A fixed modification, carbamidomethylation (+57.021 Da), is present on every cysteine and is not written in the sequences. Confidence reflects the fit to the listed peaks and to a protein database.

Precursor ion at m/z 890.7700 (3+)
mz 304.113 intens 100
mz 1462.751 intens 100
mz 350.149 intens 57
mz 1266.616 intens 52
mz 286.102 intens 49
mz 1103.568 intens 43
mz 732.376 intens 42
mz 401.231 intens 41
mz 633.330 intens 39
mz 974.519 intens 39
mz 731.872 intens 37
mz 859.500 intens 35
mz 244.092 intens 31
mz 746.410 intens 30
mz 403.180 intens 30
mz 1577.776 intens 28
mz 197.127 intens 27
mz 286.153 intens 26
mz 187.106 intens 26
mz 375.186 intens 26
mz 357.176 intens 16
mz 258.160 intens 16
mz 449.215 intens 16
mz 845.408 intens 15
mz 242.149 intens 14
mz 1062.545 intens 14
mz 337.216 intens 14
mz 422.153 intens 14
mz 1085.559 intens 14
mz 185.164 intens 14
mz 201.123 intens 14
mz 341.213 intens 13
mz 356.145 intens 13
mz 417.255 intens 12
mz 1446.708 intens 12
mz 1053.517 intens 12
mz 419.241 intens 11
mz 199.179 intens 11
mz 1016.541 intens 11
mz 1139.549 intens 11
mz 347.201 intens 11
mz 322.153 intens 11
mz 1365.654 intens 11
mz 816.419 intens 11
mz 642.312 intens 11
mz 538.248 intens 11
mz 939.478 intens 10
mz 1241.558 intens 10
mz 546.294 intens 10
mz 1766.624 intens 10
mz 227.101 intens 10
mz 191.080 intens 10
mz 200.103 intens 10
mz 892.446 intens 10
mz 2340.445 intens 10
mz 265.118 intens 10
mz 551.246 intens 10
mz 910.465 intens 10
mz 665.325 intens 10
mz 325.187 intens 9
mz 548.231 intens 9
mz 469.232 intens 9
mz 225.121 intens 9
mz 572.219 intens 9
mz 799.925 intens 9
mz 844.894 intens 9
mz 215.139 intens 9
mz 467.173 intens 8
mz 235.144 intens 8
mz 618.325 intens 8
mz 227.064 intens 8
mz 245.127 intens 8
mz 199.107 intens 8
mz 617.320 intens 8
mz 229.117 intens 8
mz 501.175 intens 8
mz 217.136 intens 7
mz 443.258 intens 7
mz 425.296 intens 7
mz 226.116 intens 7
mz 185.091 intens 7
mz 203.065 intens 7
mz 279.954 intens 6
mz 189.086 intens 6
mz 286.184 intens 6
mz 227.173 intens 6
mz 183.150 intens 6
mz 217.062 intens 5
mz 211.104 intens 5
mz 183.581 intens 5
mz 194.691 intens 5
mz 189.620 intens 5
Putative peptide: TSDVYWVLQDPVYEDLLSENRK at M+1
Certainty: tentative
Other possibilities: TSDVYWVLQ(deam)DPVYEDLLSENRK (tentative)
Protein's organism: Homo sapiens | Neutral mass: 2669.288 Da (M+1 peak)
Peak identities (best match): 189.086 is b2, 197.127 is internal PV, 199.179 is internal LL-CO, 201.123 is internal LS, 203.065 is internal SD, 227.173 is internal LL, 229.117 is internal DL, 242.149 is internal LQ, 244.092 is internal QD, 258.160 is internal WV-CO, 286.102 is b3-H2O, 286.153 is internal WV, 286.184 is y2-NH3, 304.113 is b3, 322.153 is internal YW-CO, 350.149 is internal YW, 357.176 is internal LQD, 375.186 is a4, 403.180 is b4, 417.255 is y3, 449.215 is internal VYW, 546.294 is y4, 548.231 is b5-H2O, 633.330 is y5, 731.872 is y12++, 732.376 is y12++ M+1, 746.410 is y6, 844.894 is y14-NH3++, 859.500 is y7, 974.519 is y8, 1085.559 is y9-H2O, 1103.568 is y9, 1266.616 is y10, 1462.751 is y12, 1577.776 is y13

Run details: Sample origin: Homo sapiens. Sample conditions: material: colon mucosa biopsy (sigmoid); clinical group: ulcerative colitis (non-inflamed tissue); method: nanoLC C18, Q Exactive Plus, positive DDA, label-free. The digest was prepared with trypsin. Tandem mass spectra were obtained by HCD.